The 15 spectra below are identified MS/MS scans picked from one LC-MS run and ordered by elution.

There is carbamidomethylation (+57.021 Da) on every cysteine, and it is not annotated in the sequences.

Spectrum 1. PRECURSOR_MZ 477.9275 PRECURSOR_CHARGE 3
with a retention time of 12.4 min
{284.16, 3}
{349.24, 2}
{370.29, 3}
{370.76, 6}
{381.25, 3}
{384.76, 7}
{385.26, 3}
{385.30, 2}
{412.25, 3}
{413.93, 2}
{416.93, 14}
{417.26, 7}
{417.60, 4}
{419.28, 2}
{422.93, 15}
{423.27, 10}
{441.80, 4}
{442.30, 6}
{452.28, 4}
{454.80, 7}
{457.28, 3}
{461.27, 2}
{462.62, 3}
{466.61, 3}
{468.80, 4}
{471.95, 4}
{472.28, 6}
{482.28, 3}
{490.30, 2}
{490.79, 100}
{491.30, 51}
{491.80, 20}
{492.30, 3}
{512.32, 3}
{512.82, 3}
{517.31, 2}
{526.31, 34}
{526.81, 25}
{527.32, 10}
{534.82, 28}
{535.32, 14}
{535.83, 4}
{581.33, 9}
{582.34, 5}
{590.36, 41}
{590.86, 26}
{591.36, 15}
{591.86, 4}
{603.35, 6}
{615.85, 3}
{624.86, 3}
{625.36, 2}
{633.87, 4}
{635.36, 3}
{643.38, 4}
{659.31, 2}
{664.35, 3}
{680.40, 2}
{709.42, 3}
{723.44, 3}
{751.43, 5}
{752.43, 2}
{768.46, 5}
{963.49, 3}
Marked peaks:
- y3, 381.25
- y6, 664.35
- b3, 412.25
- b7, 768.46
- b9²⁺, 490.79
- b10²⁺, 526.31
- b11²⁺, 590.36
- b12³⁺, 422.93
- b5-NH3 or b11-H2O²⁺, 581.33
Peptide: RVRGEVAPDAKSF (confident, 99%)
Molecular formula: C62H102N20O19; Share of listed intensity explained: 36%; Bond coverage: 6 of 12

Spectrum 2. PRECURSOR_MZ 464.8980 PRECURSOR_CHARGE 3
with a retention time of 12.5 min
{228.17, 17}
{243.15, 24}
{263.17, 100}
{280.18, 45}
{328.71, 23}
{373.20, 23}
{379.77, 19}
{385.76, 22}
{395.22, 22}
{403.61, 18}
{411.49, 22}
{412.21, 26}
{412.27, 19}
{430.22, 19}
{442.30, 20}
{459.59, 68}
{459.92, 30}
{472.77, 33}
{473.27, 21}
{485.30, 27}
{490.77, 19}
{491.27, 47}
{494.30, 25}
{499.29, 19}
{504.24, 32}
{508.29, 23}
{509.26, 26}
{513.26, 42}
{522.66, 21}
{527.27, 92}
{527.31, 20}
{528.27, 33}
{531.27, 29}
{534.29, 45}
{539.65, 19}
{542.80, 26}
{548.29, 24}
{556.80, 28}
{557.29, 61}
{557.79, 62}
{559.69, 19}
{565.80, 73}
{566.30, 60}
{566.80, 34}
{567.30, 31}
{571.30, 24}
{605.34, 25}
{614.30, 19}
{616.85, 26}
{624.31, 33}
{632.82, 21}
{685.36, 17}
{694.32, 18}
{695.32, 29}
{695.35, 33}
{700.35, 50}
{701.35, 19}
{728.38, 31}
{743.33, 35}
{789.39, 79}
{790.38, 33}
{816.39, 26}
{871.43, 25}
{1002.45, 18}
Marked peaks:
- y2, 263.17
- y7, 789.39
- y7²⁺, 395.22
- y8²⁺, 459.92
- y11²⁺, 632.82
- b7, 816.39
- b8²⁺, 472.77
- b9²⁺, 508.29
- b10²⁺, 565.80
- b11²⁺, 614.30
- b2-NH3, 243.15
- b9-H2O²⁺, 499.29
- b10-H2O²⁺, 556.80
- b11-H2O²⁺, 605.34
- y7 isotope, 790.38
Peptide: KMKSEPDKADPF (confident, 99%)
Molecular formula: C61H97N15O20S; Share of listed intensity explained: 27%; Bond coverage: 8 of 11

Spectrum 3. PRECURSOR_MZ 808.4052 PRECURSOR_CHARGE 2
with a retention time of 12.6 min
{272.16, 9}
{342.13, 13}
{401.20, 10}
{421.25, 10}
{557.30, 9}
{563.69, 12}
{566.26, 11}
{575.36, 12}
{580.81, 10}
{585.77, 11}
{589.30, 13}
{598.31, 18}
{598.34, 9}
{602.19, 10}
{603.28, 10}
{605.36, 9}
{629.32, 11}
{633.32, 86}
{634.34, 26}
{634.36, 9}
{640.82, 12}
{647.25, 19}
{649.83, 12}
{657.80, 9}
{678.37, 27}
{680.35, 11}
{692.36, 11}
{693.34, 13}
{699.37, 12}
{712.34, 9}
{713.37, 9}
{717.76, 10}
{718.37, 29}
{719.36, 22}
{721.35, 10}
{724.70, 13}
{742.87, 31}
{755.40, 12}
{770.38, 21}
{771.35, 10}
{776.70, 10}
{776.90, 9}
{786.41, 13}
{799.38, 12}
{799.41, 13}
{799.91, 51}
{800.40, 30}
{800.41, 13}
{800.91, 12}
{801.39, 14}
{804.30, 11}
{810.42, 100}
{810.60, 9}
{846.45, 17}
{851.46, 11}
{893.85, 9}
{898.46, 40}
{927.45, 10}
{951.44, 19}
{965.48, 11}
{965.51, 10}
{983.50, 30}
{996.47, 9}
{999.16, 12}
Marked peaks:
- y4, 421.25
- y6, 633.32
- y7, 770.38
- y8, 898.46
- b6, 718.37
- b7, 846.45
- b8, 983.50
- b13²⁺, 742.87
- y9-NH3, 996.47
- b8-H2O, 965.48
- a5, 575.36
- prec-H2O²⁺, 799.41
- y6 isotope, 634.34
- y7 isotope, 771.35
Peptide: NFNKVDKHPDSTTL (confident, 99%)
Molecular formula: C70H110N20O24; Share of listed intensity explained: 32%; Bond coverage: 5 of 13

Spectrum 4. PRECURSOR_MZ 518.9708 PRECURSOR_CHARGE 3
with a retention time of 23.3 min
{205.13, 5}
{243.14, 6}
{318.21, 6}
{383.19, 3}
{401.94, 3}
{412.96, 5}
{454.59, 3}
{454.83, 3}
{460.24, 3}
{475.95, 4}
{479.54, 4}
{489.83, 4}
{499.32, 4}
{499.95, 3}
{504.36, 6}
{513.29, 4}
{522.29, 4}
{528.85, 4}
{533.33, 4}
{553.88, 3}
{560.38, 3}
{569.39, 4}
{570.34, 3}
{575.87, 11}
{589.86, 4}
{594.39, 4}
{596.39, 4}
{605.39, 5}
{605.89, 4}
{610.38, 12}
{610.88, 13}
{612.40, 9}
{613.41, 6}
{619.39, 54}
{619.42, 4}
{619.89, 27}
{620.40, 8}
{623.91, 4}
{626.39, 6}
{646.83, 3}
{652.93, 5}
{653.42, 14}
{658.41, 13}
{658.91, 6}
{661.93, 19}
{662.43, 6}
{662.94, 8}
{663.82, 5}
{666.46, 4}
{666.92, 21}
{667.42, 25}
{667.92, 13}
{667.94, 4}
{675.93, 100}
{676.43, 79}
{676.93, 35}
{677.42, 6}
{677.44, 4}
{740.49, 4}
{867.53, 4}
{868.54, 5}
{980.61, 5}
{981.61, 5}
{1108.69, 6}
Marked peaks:
- y1, 205.13
- y2, 318.21
- y5, 619.39
- y9²⁺, 528.85
- b2, 243.14
- b4, 499.32
- b5, 612.40
- b6, 740.49
- b10²⁺, 575.87
- b12²⁺, 675.93
- b5-H2O, 594.39
- b11-H2O²⁺, 610.38
- b12-H2O²⁺, 666.92
Peptide: NQKKIKPVVDSLW (confident, 99%)
Molecular formula: C72H119N19O19; Share of listed intensity explained: 36%; Bond coverage: 8 of 12

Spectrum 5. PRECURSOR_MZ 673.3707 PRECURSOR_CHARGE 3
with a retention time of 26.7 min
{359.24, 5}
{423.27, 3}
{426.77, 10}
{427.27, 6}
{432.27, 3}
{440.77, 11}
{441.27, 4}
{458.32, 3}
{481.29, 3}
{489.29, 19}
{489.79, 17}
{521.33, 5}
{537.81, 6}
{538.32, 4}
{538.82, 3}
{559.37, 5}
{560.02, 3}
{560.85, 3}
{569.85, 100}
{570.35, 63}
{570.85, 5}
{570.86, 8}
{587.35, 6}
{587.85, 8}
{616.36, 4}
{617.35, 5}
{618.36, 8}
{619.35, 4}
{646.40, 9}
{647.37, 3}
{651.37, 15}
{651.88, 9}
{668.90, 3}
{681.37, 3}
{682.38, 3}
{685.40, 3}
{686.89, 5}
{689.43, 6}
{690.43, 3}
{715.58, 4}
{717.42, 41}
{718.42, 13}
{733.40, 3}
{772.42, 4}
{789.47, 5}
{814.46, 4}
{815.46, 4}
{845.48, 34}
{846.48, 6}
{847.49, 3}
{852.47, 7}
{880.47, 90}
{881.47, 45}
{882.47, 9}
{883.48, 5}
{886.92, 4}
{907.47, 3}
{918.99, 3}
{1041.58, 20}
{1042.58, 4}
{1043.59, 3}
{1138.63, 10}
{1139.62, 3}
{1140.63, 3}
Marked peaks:
- y4, 458.32
- y5, 559.37
- y6, 646.40
- y9, 845.48
- y9²⁺, 423.27
- y11, 1041.58
- y11²⁺, 521.33
- y12, 1138.63
- y12²⁺, 569.85
- y16²⁺, 814.46
- b5, 618.36
- b7, 880.47
- b7²⁺, 440.77
- b8²⁺, 489.29
- b9²⁺, 537.81
- b10²⁺, 587.35
- b13²⁺, 686.89
- y13²⁺ or b12²⁺, 651.37
- y7 or b6, 717.42
- b5 isotope, 619.35
- y6 isotope, 647.37
- y9 isotope, 846.48
- b7 isotope, 881.47
- y11 isotope, 1042.58
- y12 isotope, 1139.62
Peptide: FSRVQVYPPVGAASTPTKL (confident, 99%)
Molecular formula: C93H148N24O26; Share of listed intensity explained: 64%; Bond coverage: 9 of 18

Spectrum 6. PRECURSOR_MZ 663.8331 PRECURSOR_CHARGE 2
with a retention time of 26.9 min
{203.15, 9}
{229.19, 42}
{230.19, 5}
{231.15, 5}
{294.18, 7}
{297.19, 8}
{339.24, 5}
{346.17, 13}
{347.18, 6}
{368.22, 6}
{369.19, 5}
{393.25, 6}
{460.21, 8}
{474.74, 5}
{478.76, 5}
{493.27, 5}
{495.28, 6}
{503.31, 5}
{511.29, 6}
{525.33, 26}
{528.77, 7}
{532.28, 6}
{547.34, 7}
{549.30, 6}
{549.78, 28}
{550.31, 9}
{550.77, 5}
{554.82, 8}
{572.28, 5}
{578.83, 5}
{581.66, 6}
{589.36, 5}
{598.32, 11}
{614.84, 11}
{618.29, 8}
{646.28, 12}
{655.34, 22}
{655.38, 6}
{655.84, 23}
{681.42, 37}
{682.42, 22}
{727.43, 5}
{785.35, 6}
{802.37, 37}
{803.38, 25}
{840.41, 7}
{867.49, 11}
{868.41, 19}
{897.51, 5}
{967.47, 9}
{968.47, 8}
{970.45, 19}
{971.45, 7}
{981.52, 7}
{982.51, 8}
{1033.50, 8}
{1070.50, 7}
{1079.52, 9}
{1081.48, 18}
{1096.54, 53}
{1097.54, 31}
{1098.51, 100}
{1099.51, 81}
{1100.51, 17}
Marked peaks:
- y2, 229.19
- y5, 525.33
- y6, 681.42
- y7, 867.49
- y8, 981.52
- y9, 1096.54
- b2, 231.15
- b3, 346.17
- b4, 460.21
- b5, 646.28
- b6, 802.37
- b8, 970.45
- b9, 1098.51
- b9²⁺, 549.78
- y3-H2O, 339.24
- y9-NH3, 1079.52
- b6-NH3, 785.35
- b9-NH3, 1081.48
- a2, 203.15
- a5, 618.29
- a9, 1070.50
- y10²⁺ or b10²⁺, 598.32
- y6 isotope, 682.42
- b6 isotope, 803.38
- b8 isotope, 971.45
- y9 isotope, 1097.54
- b9 isotope, 1099.51
Peptide: MVDNWRPAQPL (confident, 99%)
Molecular formula: C59H91N17O16S; Share of listed intensity explained: 69%; Bond coverage: 7 of 10

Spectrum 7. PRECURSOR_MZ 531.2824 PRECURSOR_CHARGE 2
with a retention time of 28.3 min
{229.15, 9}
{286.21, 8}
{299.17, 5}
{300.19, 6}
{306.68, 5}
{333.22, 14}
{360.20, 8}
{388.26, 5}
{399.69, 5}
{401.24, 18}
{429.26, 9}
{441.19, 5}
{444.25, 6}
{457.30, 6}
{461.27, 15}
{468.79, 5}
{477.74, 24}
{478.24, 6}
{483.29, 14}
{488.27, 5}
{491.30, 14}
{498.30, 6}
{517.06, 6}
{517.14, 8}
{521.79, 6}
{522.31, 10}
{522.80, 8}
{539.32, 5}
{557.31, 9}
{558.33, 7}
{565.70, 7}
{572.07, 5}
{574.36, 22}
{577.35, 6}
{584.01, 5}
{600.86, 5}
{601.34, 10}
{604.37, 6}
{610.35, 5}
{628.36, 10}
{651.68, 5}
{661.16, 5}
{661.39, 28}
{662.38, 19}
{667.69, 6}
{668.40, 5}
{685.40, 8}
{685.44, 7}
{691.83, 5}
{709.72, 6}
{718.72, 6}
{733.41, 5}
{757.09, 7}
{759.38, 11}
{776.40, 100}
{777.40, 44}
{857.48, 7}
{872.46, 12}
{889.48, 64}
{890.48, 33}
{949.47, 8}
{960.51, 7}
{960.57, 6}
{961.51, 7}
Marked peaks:
- y2, 333.22
- y3, 461.27
- y4, 574.36
- y5, 661.39
- y6, 776.40
- y7, 889.48
- y8, 960.51
- b3, 286.21
- b4, 401.24
- b5, 488.27
- b6, 601.34
- b8, 857.48
- b8²⁺, 429.26
- y3-NH3, 444.25
- y4-NH3, 557.31
- y6-NH3, 759.38
- y7-NH3, 872.46
- prec-H2O²⁺, 522.31
- y6 isotope, 777.40
- y7 isotope, 890.48
Peptide: TALDSLQKW (confident, 98%)
Molecular formula: C48H76N12O15; Share of listed intensity explained: 58%; Bond coverage: 8 of 8

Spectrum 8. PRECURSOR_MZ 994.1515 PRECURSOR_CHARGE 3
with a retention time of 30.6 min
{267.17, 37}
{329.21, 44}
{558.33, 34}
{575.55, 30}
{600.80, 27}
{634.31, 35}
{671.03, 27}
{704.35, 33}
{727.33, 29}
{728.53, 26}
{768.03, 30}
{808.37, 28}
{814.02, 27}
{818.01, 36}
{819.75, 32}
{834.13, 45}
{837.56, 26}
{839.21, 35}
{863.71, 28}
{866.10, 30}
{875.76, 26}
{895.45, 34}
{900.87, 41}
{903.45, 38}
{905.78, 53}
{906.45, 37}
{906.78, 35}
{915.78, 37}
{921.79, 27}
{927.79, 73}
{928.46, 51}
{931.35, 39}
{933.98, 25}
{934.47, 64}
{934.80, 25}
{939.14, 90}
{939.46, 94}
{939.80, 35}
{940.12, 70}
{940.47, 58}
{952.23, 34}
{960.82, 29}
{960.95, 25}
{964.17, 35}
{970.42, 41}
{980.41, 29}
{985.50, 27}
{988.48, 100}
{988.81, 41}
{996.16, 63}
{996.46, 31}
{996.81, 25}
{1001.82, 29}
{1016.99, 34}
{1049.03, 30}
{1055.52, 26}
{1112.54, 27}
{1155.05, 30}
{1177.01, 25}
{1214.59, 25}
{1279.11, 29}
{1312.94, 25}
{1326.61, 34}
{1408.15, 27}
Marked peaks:
- y2, 267.17
- y9, 985.50
- y12²⁺, 704.35
- y14²⁺, 818.01
- y18²⁺, 1016.99
- y20²⁺, 1155.05
- y23²⁺, 1326.61
- y24³⁺, 927.79
- y25³⁺, 960.82
- b3, 329.21
- b16²⁺, 934.47
- b19²⁺, 1112.54
- b21²⁺, 1214.59
- b22²⁺, 1279.11
- b24³⁺, 905.78
- b25²⁺, 1408.15
- b25³⁺, 939.46
- prec-H2O³⁺, 988.48
Peptide: TVQLDDYLNGRAVQHREVQGFESATF (confident, 99%)
Molecular formula: C130H198N38O43; Share of listed intensity explained: 33%; Bond coverage: 14 of 25

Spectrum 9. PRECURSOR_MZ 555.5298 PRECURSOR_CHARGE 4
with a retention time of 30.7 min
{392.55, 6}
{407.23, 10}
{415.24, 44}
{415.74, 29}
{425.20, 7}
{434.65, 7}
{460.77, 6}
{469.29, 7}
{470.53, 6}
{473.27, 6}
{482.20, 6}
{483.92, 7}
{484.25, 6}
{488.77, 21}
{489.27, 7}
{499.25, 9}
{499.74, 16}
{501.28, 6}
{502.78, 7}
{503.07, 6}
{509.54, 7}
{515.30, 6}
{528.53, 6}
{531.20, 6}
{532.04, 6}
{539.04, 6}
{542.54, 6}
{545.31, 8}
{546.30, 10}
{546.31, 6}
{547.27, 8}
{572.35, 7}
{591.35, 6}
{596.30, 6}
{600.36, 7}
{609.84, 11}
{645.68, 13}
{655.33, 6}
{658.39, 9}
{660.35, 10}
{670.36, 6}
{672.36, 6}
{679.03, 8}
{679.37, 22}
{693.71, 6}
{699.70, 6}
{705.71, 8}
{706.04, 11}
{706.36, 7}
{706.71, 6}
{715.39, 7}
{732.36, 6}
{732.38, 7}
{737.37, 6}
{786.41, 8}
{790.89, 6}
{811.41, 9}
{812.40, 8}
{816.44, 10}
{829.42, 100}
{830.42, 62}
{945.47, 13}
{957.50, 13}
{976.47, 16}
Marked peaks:
- y4, 572.35
- y5, 732.38
- y6, 829.42
- y6²⁺, 415.24
- y7, 976.47
- y7²⁺, 488.77
- y8²⁺, 545.31
- y9²⁺, 609.84
- y9³⁺, 407.23
- y10²⁺, 660.35
- y16³⁺, 679.03
- b6, 672.36
- y6-H2O, 811.41
- y6 isotope, 830.42
Peptide: NATTRQVETELFPCLRHF (confident, 99%)
Molecular formula: C97H151N29O29S; Share of listed intensity explained: 44%; Bond coverage: 9 of 17

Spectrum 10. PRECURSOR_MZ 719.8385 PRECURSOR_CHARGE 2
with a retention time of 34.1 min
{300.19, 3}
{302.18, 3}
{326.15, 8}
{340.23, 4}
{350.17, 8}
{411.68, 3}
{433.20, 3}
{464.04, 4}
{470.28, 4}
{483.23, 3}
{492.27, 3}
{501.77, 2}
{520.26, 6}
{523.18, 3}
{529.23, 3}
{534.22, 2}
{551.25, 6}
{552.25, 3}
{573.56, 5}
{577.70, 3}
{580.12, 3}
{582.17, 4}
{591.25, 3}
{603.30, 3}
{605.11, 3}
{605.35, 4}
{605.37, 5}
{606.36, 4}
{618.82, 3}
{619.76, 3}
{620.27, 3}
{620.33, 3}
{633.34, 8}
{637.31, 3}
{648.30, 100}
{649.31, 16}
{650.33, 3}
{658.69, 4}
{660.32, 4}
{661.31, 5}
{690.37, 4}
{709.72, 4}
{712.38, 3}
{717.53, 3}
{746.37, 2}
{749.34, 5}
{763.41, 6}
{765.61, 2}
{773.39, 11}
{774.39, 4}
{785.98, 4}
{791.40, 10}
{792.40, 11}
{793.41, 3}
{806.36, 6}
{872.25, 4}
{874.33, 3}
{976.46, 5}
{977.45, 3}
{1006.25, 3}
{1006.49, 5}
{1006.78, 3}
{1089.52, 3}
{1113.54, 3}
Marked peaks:
- y2, 326.15
- y4, 551.25
- y5, 648.30
- y6, 749.34
- y7, 806.36
- y9, 976.46
- y10, 1089.52
- b3, 350.17
- b5, 520.26
- b6, 633.34
- b7, 690.37
- b8, 791.40
- b11, 1113.54
- y4-NH3, 534.22
- b8-H2O, 773.39
- a5, 492.27
- a6, 605.37
- a8, 763.41
- y5 isotope, 649.31
- b8-H2O isotope, 774.39
- y9 isotope, 977.45
Peptide: YGEIGIGTPPQCF (confident, 99%)
Molecular formula: C65H95N15O20S; Share of listed intensity explained: 60%; Bond coverage: 8 of 12

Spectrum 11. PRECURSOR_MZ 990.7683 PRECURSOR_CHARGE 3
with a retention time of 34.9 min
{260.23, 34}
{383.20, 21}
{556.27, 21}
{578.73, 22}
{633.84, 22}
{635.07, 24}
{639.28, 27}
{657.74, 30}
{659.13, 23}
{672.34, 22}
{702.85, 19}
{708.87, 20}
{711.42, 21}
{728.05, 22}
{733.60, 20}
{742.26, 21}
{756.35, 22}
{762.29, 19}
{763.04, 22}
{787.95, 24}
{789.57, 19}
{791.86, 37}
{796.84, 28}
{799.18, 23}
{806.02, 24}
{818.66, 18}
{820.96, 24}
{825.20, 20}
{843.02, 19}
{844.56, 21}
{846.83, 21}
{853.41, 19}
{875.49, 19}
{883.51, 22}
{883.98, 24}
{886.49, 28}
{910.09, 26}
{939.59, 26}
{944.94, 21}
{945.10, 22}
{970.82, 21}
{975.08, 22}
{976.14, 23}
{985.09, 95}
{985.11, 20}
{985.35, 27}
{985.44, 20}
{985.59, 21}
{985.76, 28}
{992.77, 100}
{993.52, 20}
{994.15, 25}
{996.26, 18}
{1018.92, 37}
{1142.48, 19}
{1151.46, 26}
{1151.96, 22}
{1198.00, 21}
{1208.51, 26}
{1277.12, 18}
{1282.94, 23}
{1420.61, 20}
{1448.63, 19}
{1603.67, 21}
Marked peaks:
- y2, 260.23
- y10, 1142.48
- y19²⁺, 1018.92
- y21²⁺, 1151.46
- y22²⁺, 1208.51
- y22³⁺, 806.02
- b5, 556.27
- b14²⁺, 756.35
- b15²⁺, 791.86
- prec-H2O³⁺, 985.09
Peptide: (ac)-ADVLDLHEAGGEDFAMDEDGDESIHKL (probable, 90%)
Molecular formula: C125H188N32O50S; Share of listed intensity explained: 21%; Bond coverage: 7 of 26

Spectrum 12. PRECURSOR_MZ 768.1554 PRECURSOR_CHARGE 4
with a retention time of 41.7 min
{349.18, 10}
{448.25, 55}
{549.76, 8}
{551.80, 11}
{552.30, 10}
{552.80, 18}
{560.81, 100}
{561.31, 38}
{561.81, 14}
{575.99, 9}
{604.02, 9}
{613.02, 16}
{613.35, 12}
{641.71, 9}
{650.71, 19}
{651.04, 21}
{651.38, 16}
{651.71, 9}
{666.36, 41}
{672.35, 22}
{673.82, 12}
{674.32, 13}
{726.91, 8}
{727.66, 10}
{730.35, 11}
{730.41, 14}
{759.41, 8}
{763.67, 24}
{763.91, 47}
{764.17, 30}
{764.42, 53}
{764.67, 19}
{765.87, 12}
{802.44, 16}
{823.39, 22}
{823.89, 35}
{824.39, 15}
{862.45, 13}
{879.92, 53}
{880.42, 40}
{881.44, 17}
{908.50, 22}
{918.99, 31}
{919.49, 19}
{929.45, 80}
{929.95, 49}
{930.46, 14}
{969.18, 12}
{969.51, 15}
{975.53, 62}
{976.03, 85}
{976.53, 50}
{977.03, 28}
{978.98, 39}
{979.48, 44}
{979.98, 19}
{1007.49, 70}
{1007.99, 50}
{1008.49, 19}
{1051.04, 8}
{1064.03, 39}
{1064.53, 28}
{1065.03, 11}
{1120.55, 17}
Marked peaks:
- y6, 666.36
- y11, 1120.55
- y11²⁺, 560.81
- y13²⁺, 674.32
- b11²⁺, 672.35
- b14²⁺, 862.45
- b15²⁺, 918.99
- b16²⁺, 976.03
- prec-H2O⁴⁺, 763.91
Peptide: KLICCDILDVLDKHLIPAANTGESKVF (probable, 90%)
Molecular formula: C136H225N35O41S2; Share of listed intensity explained: 21%; Bond coverage: 5 of 26

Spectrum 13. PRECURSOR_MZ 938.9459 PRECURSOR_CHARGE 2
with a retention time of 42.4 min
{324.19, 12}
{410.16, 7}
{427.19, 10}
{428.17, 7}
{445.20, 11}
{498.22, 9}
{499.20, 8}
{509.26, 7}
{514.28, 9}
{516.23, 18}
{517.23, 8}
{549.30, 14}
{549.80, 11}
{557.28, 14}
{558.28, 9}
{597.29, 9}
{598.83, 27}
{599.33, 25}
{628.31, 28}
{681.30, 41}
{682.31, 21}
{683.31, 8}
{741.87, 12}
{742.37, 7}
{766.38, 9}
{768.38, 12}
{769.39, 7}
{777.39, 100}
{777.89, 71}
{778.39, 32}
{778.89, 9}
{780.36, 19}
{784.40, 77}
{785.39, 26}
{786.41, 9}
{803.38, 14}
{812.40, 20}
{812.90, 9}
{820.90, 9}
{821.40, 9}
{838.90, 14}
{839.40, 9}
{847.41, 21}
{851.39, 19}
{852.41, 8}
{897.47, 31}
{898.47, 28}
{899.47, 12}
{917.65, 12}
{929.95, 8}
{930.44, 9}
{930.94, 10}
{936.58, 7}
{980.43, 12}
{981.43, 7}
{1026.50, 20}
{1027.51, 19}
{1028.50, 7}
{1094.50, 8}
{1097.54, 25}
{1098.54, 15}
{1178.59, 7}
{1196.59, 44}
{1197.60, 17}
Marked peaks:
- y3, 324.19
- y5, 509.26
- y7, 681.30
- y8, 780.36
- y9, 851.39
- y10, 980.43
- b6, 557.28
- b7, 628.31
- b9, 784.40
- b10, 897.47
- b11, 1026.50
- b12, 1097.54
- b13, 1196.59
- b9-H2O, 766.38
- b13-H2O, 1178.59
- prec-H2O²⁺, 929.95
- y7 isotope, 682.31
- b9 isotope, 785.39
- y9 isotope, 852.41
- y10 isotope, 981.43
- b12 isotope, 1098.54
- b13 isotope, 1197.60
Peptide: TPGSDVAGVIEAVGDNASAF (probable, 90%)
Molecular formula: C80H125N21O31; Share of listed intensity explained: 41%; Bond coverage: 9 of 19

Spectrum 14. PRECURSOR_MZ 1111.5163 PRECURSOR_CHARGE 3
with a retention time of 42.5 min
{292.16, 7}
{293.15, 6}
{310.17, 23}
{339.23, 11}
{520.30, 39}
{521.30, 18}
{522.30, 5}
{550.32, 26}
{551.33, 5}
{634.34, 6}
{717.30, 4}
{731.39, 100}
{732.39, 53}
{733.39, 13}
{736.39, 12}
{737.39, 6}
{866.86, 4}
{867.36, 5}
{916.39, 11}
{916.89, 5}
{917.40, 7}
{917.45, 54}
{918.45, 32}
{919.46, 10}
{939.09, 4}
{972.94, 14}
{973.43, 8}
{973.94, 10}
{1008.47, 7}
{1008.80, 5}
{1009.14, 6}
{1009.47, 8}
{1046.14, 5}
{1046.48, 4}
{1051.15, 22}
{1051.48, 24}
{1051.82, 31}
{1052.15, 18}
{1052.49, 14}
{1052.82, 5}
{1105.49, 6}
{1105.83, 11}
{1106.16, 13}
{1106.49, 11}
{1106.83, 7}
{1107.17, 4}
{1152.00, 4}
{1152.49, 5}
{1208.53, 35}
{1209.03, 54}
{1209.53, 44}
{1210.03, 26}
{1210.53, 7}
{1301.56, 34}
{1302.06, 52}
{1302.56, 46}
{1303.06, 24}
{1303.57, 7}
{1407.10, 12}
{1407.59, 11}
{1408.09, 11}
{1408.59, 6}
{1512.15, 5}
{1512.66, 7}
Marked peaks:
- y2, 310.17
- y4, 520.30
- y5, 634.34
- y6, 731.39
- y7, 917.45
- b13²⁺, 717.30
- b16²⁺, 866.86
- b17²⁺, 916.39
- b18²⁺, 972.94
- b21²⁺, 1152.00
- b22²⁺, 1209.03
- b23²⁺, 1302.06
- b25²⁺, 1407.10
- b27²⁺, 1512.15
- b28³⁺, 1051.48
- y2-H2O, 292.16
- prec-H2O³⁺, 1105.83
- y4 isotope, 521.30
- y6 isotope, 732.39
- y7 isotope, 918.45
Peptide: TWFTDHSDAGADELGEVIKDDIWPNPLQY (probable, 90%)
Molecular formula: C151H214N36O50; Share of listed intensity explained: 48%; Bond coverage: 11 of 28

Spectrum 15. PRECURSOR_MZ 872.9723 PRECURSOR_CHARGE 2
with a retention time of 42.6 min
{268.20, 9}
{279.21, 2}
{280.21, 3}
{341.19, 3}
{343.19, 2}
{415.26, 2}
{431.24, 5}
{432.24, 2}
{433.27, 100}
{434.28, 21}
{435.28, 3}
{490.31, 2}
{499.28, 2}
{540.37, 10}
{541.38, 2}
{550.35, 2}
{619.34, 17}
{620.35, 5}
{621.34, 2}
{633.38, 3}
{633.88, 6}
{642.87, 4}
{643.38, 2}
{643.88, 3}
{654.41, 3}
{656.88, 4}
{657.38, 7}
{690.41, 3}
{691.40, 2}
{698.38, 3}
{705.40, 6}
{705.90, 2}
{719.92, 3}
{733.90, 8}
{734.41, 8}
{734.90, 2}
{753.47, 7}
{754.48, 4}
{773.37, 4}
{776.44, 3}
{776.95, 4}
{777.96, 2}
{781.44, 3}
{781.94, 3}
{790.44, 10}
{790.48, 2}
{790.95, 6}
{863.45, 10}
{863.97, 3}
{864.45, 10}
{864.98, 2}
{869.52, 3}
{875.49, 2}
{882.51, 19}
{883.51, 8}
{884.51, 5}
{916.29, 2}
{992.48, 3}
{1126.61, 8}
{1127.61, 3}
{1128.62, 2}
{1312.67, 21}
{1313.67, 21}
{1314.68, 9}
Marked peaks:
- y2, 279.21
- y4, 433.27
- y5, 619.34
- y7, 863.45
- y8, 992.48
- b6, 540.37
- b7, 654.41
- b8, 753.47
- b9, 882.51
- b11, 1126.61
- b12, 1312.67
- b14²⁺, 733.90
- b15²⁺, 790.44
- y4-H2O, 415.26
- prec-H2O²⁺, 863.97
- y4 isotope, 434.28
- b6 isotope, 541.38
- y5 isotope, 620.35
- b8 isotope, 754.48
- b9 isotope, 883.51
- b11 isotope, 1127.61
- b12 isotope, 1313.67
Peptide: IKAAGVNVEPFWPGLF (confident, 99%)
Molecular formula: C86H125N19O20; Share of listed intensity explained: 65%; Bond coverage: 8 of 15

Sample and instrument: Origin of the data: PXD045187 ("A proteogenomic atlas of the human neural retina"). Organism: Homo sapiens. Proteogenomic atlas of the healthy human neural retina, combining long-read RNA sequencing, whole-genome sequencing and shotgun proteomics to find novel transcript and protein isoforms. Neural retina from three donors without visual impairment was digested with several proteases to maximise coverage and searched against a custom database of predicted novel open reading frames. Retina homogenised, reduced/alkylated, in-solution digestion with trypsin, chymotrypsin or LysC+AspN; Evosep One C18 (30 samples/day), timsTOF Pro 2, positive mode dda-PASEF. Recorded for this sample: material: neural retina; clinical group: healthy (no visual impairment). Protease: chymotrypsin. The spectra were recorded on timsTOF Pro 2. The fragment scans are low resolution (about ±0.5 m/z).